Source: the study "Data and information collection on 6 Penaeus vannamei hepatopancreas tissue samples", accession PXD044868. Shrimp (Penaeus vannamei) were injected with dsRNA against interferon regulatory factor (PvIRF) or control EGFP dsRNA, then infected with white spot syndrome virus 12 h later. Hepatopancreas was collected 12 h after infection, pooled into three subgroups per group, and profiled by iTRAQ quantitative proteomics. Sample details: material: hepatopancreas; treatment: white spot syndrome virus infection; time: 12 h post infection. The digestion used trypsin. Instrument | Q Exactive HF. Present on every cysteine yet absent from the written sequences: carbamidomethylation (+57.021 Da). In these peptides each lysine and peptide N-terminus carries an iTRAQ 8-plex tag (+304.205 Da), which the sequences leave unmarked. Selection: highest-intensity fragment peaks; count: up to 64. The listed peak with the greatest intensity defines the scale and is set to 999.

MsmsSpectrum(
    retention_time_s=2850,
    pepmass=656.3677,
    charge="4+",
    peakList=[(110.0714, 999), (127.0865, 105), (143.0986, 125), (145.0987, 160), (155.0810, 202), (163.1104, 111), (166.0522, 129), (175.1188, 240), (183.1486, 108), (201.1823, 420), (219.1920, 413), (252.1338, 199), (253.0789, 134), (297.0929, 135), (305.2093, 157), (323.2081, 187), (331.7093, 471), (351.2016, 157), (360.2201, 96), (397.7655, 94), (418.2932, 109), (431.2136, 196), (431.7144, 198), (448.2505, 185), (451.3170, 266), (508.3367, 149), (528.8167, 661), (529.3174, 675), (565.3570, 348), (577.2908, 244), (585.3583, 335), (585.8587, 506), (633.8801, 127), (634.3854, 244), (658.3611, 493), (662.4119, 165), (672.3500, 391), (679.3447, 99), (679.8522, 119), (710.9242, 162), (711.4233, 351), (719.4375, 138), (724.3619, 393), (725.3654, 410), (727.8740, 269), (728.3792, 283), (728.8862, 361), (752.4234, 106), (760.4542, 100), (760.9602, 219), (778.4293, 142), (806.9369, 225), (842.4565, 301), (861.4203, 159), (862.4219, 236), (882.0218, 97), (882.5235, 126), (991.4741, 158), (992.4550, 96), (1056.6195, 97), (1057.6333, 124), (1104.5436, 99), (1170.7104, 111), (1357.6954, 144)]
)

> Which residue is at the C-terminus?
That is arginine (R).

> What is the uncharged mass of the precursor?
2621.442 Da, i.e. (m/z − 1.00728) × 4.

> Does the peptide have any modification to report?
Modifications to report: none.

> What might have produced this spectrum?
{"GKFDLPPGVLEHFETATR": "99%"}

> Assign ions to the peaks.
110.07 (immonium H) | 529.32 (b4++ isotope) | 528.82 (b4++) | 724.36 (y6) | 585.36 (b5++) | 577.29 (y5) | 175.12 (y1) | 252.13 (internal PPG) | 431.71 (y7++ isotope) | 431.21 (y7++) | 448.25 (y4) | 710.92 (b8++) | 861.42 (y7) | 351.20 (internal PPGV) | 305.21 (cleaved tag) | 633.88 (b6++) | 760.45 (b9++) | 1056.62 (b4) | 397.77 (b2++)